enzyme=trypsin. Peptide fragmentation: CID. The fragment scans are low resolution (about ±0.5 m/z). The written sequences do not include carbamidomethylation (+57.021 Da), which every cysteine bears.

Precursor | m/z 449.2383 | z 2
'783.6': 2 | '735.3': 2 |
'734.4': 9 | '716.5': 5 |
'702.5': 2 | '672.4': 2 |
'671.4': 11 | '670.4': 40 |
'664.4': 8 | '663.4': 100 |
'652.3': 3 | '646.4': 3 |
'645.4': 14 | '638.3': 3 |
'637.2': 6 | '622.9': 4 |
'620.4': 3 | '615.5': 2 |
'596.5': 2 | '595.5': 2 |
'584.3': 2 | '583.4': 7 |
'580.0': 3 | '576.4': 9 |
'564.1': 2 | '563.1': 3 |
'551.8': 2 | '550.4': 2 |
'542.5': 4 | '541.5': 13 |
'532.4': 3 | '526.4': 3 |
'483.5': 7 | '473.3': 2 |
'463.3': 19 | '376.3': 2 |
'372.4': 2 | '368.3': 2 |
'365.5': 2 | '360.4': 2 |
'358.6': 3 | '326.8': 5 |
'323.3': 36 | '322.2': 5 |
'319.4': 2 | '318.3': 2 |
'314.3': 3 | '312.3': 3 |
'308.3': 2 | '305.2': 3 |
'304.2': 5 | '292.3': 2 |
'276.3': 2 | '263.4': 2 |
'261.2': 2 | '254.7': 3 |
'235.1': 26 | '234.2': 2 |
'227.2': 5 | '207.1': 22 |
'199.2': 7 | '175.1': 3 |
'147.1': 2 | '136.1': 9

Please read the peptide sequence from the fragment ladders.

Neutral mass 896.462 Da (precursor m/z 449.2383, 2+).

The y series is read from the C-terminus and starts from water plus a proton (19.018):
y1 147.1: +128.1 = K/Q
y2 234.2: +87.1 = S
y3 305.2: +71.0 = A
y5 463.3: +158.1 = possibly A + S, or G + T
y6 576.4: +113.1 = L/I
y7 663.4: +87.0 = S
y8 734.4: +71.0 = A
What is left from the last y ion to MH+: 163.1 = Y

b ions read from the N-terminal end; the starting point is a proton (1.007):
b2 235.1: +234.1 = possibly A + Y, or F + S, or H + P, or M(+15.99) + S
b3 322.2: +87.1 = S
b ion 664.4: +342.2 = possibly R + W
From the last b ion up to MH+ less water: 215.1 = possibly K/Q + S, or N + T

The steps fix YASL(158.1 Da)AS(K/Q), where a mass stands for residues that they leave open. I and L are not distinguished.

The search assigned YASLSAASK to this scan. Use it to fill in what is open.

SA accounts for the 158.1 gap (calc. 158.069).
Its calculated mass is 896.460 Da, and the precursor gives 896.462.

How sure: firm
Ion assignments: 147.1 (y1), 207.1 (a2), 234.2 (y2), 235.1 (b2), 304.2 (b3-H2O), 305.2 (y3), 322.2 (b3), 323.3 (y7-H2O++), 463.3 (y5), 576.4 (y6), 645.4 (y7-H2O), 663.4 (y7), 664.4 (b7), 716.5 (y8-H2O), 734.4 (y8), 735.3 (y8 isotope)